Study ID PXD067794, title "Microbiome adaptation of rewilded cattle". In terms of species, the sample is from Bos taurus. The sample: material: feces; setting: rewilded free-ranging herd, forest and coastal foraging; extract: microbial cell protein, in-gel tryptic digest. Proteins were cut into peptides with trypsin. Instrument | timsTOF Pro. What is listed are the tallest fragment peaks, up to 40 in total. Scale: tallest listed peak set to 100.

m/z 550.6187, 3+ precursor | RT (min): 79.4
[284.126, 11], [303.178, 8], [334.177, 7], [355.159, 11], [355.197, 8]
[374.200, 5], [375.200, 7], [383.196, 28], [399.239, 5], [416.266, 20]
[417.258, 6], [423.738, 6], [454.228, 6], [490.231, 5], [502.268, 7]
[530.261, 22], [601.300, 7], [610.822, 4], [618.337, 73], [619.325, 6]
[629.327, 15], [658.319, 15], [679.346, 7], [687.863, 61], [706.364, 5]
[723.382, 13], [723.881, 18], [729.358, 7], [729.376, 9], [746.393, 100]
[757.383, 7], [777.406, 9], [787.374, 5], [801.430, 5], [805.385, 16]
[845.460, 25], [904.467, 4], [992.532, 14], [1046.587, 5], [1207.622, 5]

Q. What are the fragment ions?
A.
y(2) +QR	303.178
y(3) +L	416.266
y(4) +W[Oxidation]	618.337
y(5) +Q	746.393
y(6) +V	845.460
y(7) +F	992.532
y(11)^2	687.863
y(12)^2 +A	723.382
b(7)	658.319
b(8) +F	805.385
b(9) +V	904.467
y(3)-17	399.239
y(5)-17	729.376
y(11)-17^2	679.346
b(8)-18	787.374
int PAD	284.126
int APAD	355.159
int FVQ	375.200
int PADV	383.196
int PADVF	530.261
int PADVFV	629.327
y(12)^2 isotope	723.881

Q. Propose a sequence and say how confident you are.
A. GFAPADVFVQW[Oxidation]LQR
Match probability: 0.90
Alternatives: none

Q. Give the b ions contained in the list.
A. b7, b8 and b9.